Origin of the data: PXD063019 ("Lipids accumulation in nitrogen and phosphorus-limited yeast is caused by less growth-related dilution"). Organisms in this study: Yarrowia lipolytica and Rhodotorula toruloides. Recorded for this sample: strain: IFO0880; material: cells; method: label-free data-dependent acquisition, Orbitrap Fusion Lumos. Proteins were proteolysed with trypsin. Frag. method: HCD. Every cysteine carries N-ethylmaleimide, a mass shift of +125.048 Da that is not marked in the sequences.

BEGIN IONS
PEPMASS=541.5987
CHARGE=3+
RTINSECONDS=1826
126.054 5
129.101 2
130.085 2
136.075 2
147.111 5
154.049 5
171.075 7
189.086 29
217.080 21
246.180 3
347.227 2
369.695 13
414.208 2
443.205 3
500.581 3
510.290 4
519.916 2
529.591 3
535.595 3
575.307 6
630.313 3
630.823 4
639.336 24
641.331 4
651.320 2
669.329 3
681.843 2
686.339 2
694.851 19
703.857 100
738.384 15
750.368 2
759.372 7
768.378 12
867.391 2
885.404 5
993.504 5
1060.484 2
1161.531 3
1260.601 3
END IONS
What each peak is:
* 129.101 = y1-H2O
* 130.085 = y1-NH3
* 136.075 = imm Y
* 147.111 = y1
* 189.086 = a2
* 217.080 = b2
* 246.180 = y2
* 347.227 = y3
* 369.695 = y6++
* 414.208 = int(EQR)
* 443.205 = b8++
* 510.290 = y4
* 535.595 = prec-H2O+++
* 575.307 = y10++
* 630.823 = y11-NH3++
* 639.336 = y11++
* 641.331 = y5
* 694.851 = y12-H2O++
* 703.857 = y12++
* 738.384 = y6
* 759.372 = y13-H2O++
* 768.378 = y13++
* 867.391 = b8-H2O
* 885.404 = b8
* 993.504 = y9
Proposed peptides: {"SEEQRPGTPMYTVK": "confident"}
Modified residues: none; Chemical formula: C69H111N19O24S; Calculated monoisotopic mass: 1621.7770 Da; Precursor error: -1.7 ppm; Bond coverage: 11 of 13; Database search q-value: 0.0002; Cleavage: one end was not made by the enzyme; Residues whose order the peaks leave open: P6-T8